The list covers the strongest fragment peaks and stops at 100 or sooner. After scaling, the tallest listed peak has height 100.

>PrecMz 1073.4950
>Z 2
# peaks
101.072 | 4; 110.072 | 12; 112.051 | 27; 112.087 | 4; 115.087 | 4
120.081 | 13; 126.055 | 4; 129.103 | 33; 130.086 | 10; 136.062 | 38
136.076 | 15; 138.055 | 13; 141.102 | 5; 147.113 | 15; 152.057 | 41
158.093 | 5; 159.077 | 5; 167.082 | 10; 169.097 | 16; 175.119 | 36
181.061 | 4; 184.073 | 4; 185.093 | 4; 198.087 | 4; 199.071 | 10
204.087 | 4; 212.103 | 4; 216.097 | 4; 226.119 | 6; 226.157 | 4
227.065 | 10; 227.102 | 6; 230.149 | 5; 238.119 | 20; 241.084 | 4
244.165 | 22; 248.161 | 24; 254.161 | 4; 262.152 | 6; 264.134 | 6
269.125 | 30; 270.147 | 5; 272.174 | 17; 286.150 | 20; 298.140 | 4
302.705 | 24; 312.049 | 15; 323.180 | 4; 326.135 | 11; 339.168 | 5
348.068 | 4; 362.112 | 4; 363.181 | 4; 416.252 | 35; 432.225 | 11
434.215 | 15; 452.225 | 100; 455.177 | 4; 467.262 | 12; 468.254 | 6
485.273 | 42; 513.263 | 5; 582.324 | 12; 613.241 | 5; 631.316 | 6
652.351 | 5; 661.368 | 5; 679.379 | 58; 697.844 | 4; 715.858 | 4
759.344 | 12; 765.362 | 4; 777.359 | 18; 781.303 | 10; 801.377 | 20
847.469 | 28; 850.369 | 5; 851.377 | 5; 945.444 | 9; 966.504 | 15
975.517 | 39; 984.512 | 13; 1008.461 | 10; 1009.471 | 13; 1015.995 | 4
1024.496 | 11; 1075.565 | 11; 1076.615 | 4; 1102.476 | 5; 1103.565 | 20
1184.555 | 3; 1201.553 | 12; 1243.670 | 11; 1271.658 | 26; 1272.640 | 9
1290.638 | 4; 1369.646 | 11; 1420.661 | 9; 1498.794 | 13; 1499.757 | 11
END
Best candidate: ERPS[Phospho]PPAGMVVPAPPS[Phospho]PATK (firm)
Formula: C88H146N24O32P2S
Backbone bonds with an ion: 8 of 19
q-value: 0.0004
Measured neutral mass: 2144.975 Da
Ion assignments: imm. R-NH3 = 112.09, y1-H2O+ = 129.10, y1-NH3+ = 130.09, internal-PA-CO = 141.10, y1+ = 147.11, internal-PA = 169.10, internal-PAG = 226.12, y2-H2O+ = 230.15, y2+ = 248.16, internal-RP = 254.16, b2-NH3+ = 269.13, internal-PAT = 270.15, b2+ = 286.15, internal-PS[Phospho]P = 362.11, y4+ = 416.25, b4-H3PO4+ = 452.23, y5-H3PO4+ = 485.27, y6-H3PO4+ = 582.32, y7-H3PO4+ = 679.38, y7-H2O+ = 759.34, y7+ = 777.36, y9-H3PO4+ = 847.47, y9+ = 945.44, prec-H3PO4++ = 1024.50, b10+ = 1102.48, b11-H3PO4+ = 1103.57, b11+ = 1201.55, b13-H3PO4+ = 1271.66, b13+ = 1369.65, y16-H3PO4+ = 1498.79, y15+ = 1499.76

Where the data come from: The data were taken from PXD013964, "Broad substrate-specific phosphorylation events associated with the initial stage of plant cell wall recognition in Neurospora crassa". The sample was taken from Neurospora crassa. Digestion of the proteins employed trypsin. Instrument | Q Exactive.